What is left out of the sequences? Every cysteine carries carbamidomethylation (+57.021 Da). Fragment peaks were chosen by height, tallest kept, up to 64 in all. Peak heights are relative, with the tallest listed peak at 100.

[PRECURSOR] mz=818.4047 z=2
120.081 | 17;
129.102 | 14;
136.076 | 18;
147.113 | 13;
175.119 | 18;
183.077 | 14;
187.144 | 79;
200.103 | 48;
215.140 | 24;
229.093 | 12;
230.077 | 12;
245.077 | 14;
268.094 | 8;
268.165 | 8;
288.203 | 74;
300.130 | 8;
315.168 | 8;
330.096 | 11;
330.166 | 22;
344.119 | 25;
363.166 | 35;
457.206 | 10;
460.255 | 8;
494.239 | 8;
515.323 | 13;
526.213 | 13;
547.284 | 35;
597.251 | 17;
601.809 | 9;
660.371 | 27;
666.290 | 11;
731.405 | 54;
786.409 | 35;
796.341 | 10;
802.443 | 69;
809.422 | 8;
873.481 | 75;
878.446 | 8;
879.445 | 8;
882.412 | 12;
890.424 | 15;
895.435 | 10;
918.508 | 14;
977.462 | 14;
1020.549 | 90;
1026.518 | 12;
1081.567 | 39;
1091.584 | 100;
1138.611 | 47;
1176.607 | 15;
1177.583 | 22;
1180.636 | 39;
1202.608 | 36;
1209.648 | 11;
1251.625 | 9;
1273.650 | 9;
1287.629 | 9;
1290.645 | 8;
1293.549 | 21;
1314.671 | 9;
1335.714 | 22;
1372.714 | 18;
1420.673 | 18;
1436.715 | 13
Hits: {"AQYAPIELIASYM[Oxidation]K plus a sodium ion in place of a proton (+21.982 Da), site not determined": 0.40}
Peak annotations:
b2 200.10
y10-CH4SO 1138.61
y10 1202.61
precursor-CH4SO++ 786.41
b3 363.17
y12-CH4SO 1372.71
imm Y 136.08
y1-H2O 129.10
b2-NH3 183.08
y12 1436.72
y1 147.11
y11-CH4SO 1209.65
y11 1273.65
y10++ 601.81

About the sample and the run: organism=Segatella baroniae B14. Sample conditions: strain: B14; material: cells; medium: M2-B. The proteins underwent trypsin digestion. The instrument in this experiment was Q Exactive HF; ions were fragmented by HCD.